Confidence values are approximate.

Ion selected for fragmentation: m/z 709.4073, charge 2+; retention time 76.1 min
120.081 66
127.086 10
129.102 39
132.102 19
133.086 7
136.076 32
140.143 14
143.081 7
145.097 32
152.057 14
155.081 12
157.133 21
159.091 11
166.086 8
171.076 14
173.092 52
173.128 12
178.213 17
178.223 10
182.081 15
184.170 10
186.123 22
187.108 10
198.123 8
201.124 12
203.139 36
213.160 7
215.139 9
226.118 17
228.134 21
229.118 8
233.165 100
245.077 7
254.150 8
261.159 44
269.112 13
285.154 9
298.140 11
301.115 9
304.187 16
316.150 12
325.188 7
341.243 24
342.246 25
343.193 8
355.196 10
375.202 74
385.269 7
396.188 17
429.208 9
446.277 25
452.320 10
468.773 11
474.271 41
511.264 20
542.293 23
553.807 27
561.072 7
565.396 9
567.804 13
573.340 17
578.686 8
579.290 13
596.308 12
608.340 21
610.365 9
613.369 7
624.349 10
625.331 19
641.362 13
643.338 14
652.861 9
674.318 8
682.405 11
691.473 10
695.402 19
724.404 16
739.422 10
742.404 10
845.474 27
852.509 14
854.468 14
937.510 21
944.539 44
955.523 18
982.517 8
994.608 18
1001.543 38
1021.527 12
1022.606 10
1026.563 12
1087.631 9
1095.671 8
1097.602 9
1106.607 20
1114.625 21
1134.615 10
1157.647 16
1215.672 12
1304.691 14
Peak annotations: 132.102 y1; 203.139 y2; 304.187 y3; 845.474 y8; 1157.647 y11; 261.159 b2; 375.202 b3; 474.271 b4; 573.340 b5; 1001.543 b9; 1114.625 b10; 1215.672 b11; 608.340 b11 2+; 1097.602 b10-NH3; 233.165 a2; 446.277 a4; 301.115 internal-NEG; 429.208 internal-KNEG; 120.081 F immonium
ID: FINVVKNEGITAL
Confidence in the match: 0.99
Precursor error: +1.7 ppm | Bond coverage: 8 of 12 | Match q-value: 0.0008 | Precursor neutral mass: 1416.800 Da | Stretches of unproven order: F1-I2, K6-G9

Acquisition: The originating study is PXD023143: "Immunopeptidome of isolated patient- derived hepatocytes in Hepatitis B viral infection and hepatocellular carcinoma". Sample: Homo sapiens. Digestion enzyme: none used. Acquired on Orbitrap Fusion Lumos with HCD.